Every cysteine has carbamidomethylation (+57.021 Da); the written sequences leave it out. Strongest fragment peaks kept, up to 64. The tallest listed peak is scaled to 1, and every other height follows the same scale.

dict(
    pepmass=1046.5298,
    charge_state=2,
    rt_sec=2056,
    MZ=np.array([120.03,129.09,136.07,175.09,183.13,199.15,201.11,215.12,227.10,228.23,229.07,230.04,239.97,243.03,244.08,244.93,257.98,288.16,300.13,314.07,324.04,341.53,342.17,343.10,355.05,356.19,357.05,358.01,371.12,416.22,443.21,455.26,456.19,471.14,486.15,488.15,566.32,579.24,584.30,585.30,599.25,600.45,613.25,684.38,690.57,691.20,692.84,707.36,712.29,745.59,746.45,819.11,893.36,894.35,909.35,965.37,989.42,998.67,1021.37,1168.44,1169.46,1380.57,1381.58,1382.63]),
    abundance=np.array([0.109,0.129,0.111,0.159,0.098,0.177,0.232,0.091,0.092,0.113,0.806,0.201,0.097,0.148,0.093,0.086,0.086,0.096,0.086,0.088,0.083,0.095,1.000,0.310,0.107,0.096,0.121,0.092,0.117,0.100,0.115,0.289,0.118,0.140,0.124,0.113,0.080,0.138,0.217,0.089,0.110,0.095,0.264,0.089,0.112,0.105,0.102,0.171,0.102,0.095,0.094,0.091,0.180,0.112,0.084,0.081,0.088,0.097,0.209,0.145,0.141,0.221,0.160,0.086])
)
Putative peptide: DLIIEQPDFQWQYQLR
Confidence: 99%
Modifications: none | Formula: C97H142N24O28 | Calculated monoisotopic mass: 2091.0425 Da | Matched intensity: 52% | From protein: Transcription initiation factor TFIID subunit 2 (Taf2, Q24325) | Residues: 642-657
Assignments: 342.17 -> b3 | 229.07 -> b2 | 455.26 -> b4 | 201.11 -> a2 | 1380.57 -> y10 | 584.30 -> b5 | 1021.37 -> y7 | 893.36 -> y6 | 707.36 -> y5 | 1381.58 -> y10 13C | 175.09 -> y1 | 1168.44 -> y8 | 579.24 -> y4 | 456.19 -> b4 13C | 894.35 -> y6 13C | 136.07 -> immonium Y | 120.03 -> immonium F | 712.29 -> b6 | 416.22 -> y3 | 288.16 -> y2 | 585.30 -> b5 13C | 684.38 -> a6 | 314.07 -> a3 | 566.32 -> b5-H2O

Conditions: Organisms in this study: Drosophila melanogaster and Homo sapiens. Conditions of this sample: strain: S2. Peptides were produced with trypsin as the protease. Analysis was carried out on Orbitrap Fusion. Fragments were measured at unit resolution, so match them within 0.5 m/z.